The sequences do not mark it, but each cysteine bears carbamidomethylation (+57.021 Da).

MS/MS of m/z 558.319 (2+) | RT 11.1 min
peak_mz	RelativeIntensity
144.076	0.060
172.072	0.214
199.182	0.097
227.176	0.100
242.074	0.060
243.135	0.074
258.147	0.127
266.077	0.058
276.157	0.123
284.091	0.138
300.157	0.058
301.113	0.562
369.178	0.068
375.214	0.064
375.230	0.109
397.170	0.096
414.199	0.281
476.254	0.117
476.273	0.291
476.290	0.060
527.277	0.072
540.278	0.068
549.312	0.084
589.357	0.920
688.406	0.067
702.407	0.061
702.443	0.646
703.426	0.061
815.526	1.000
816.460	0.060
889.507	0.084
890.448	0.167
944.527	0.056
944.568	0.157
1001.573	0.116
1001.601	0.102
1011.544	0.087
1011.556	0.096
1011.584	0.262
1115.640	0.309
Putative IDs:
1. NGELIITVEK (confidence 0.99)
Modified residues: none; Elemental formula: C49H86N12O17; Calculated mass: 1114.6234 Da; Explained intensity: 78%; Observed mass: 1114.623 Da; Order not shown by the fragments: E9-K10
Peaks accounted for:
y2: 276.157
y3: 375.230
y4: 476.273
y5: 589.357
y6: 702.443
y7: 815.526
y8: 944.568
y9: 1001.601
b2: 172.072
b3: 301.113
b4: 414.199
b5: 527.277
y2-18: 258.147
b3-17: 284.091
b4-17: 397.170
a2: 144.076
parent-18^2: 549.312
parent: 1115.640
int. LI-28: 199.182
int. LI: 227.176
int. EL: 243.135
int. GEL: 300.157

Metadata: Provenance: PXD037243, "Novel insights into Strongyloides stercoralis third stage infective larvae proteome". The sample was obtained from Strongyloides stercoralis. The study characterises the proteome of Strongyloides stercoralis infective third-stage larvae (iL3) cultured from the stool of an infected person. Identified proteins were annotated by GO and InterPro terms and screened for low homology and predicted B-cell epitopes to propose serodiagnostic candidates. There is no comparison between conditions. Conditions of this sample: material: infective third-stage larvae (iL3); time: 3 days agar plate culture; extract: RapiGest SF in TEAB lysate, tryptic digest. Enzyme: trypsin. Data acquired on TripleTOF 5600.